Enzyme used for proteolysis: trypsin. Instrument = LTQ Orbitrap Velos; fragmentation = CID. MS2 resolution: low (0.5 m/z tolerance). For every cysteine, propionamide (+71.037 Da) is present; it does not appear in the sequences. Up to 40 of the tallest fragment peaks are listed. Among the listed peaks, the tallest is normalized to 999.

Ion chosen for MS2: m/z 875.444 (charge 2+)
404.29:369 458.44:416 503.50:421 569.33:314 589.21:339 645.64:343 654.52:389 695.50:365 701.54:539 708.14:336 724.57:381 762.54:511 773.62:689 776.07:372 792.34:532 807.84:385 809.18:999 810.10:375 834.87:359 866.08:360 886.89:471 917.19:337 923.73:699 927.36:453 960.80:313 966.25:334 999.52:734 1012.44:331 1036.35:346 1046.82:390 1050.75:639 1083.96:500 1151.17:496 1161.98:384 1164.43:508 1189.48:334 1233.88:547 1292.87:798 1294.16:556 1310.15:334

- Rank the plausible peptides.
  {"TNEIQDYLQQLTGAR": 0.99}

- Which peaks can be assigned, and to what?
  - y11, 1292.87
- y7, 773.62
- b10, 1233.88
- b6, 701.54
- y8, 886.89
- b4, 458.44
- y4, 404.29
- y6, 645.64